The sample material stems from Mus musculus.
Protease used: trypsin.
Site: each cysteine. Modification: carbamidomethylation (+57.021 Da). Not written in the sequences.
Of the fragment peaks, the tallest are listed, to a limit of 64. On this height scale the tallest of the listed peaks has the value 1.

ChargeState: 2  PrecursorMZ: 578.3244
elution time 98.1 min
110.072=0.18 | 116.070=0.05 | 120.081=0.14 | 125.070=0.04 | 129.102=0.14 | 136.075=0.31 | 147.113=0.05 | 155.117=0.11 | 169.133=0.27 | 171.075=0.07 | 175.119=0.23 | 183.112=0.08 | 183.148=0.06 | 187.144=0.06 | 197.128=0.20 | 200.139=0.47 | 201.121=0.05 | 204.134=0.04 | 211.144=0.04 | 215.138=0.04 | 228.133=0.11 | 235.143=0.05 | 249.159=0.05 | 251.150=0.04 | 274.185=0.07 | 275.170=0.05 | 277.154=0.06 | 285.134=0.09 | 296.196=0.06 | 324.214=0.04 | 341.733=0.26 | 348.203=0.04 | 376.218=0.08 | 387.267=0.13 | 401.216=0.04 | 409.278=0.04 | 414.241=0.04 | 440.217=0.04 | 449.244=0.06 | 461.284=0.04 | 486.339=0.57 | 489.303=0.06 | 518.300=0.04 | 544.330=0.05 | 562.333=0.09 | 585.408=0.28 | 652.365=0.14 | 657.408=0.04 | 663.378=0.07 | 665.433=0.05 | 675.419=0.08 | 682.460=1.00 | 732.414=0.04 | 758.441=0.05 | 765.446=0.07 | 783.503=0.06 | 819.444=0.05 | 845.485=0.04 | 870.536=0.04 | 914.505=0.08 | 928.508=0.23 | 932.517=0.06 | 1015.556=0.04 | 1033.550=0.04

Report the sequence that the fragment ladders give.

Precursor (2+) at m/z 578.3244: neutral mass 1154.634 Da.

In the y series, reading runs from the C-terminus and begins at water plus a proton (19.018):
y1 147.113: +128.095 = K
y2 204.134: +57.021 = G
y3 275.170: +71.036 = A
y4 376.218: +101.048 = T
y5 489.303: +113.085 = L/I
y6 652.365: +163.062 = Y
y7 765.446: +113.081 = L/I
y8 928.508: +163.062 = Y
Step from the final y ion to the whole peptide (MH+): 227.13 = a gap (could be A + R, or L/I + N, or Q + V, in either order)

Combined: [gap 227.13]YLYLTAGK. These steps give only the mass of each gap. Read L as L or I.

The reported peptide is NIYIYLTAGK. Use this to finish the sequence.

227.13 Da is NI, whose residues add up to 227.127.
Its calculated mass is 1154.634 Da, and the precursor gives 1154.634.

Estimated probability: 99%
Assigned peaks: 129.102 -> y1-H2O, 136.075 -> immonium Y, 147.113 -> y1, 200.139 -> a2, 204.134 -> y2, 228.133 -> b2, 275.170 -> y3, 376.218 -> y4, 440.217 -> internal YIY, 489.303 -> y5, 652.365 -> y6, 765.446 -> y7, 928.508 -> y8
Probably co-isolated: LPLHTLTSSTPVVLVR, 3+, precursor 578.35. Ions: 175.119 -> y1, 211.144 -> b2, 274.185 -> y2, 461.284 -> b4, 486.339 -> y4, 562.333 -> b5, 585.408 -> y5, 675.419 -> b6, 682.460 -> y6, 783.503 -> y7, 870.536 -> y8